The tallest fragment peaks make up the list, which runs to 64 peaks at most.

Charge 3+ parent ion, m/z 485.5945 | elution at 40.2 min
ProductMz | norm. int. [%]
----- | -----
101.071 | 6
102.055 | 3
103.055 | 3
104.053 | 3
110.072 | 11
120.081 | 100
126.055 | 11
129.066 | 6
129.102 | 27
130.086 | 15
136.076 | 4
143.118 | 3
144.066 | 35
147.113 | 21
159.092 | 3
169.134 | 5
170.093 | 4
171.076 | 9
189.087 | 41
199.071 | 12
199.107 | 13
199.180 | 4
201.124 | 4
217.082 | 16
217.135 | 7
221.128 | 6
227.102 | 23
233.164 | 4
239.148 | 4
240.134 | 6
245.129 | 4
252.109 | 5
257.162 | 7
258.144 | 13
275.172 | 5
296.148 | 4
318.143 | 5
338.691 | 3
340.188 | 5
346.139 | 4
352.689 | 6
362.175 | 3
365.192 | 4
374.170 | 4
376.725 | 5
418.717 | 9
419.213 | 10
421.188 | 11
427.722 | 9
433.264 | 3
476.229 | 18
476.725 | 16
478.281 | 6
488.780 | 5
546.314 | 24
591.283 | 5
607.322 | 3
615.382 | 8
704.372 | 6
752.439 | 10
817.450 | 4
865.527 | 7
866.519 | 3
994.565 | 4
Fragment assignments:
ion	m/z
y1+	147.113
y2+	275.172
y5+	615.382
y6+	752.439
y6++	376.725
y7+	865.527
y7++	433.264
y8+	994.565
y9++	546.314
b2+	217.082
y1-H2O+	129.102
y1-NH3+	130.086
y2-H2O+	257.162
y2-NH3+	258.144
y8-H2O++	488.780
b2-H2O+	199.071
b3-H2O+	346.139
a2+	189.087
internal PE-CO	199.107
internal FP-CO	217.135
internal PE	227.102
internal FP	245.129
internal HN	252.109
internal PEI	340.188
internal IHN	365.192
internal FPE	374.170
internal IHNL	478.281
internal PEIHNL	704.372
immonium Q	101.071
immonium E	102.055
immonium H	110.072
immonium F	120.081
Peptide: DTFPEIHNLLQK, probability 99%
Mods: none | Elemental formula: C66H103N17O20 | Calculated mass: 1453.7565 Da | Source protein: LOW QUALITY PROTEIN: complement C3 (LOC106586139, A0A1S3PMF1) | Residues: 307-318 | Organism: Salmo salar | Observed mass: 1453.762 Da

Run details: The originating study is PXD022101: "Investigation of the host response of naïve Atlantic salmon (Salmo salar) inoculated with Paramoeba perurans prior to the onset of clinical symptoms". Organism of origin: Salmo salar. Protease used: trypsin. Acquired on Q Exactive with HCD.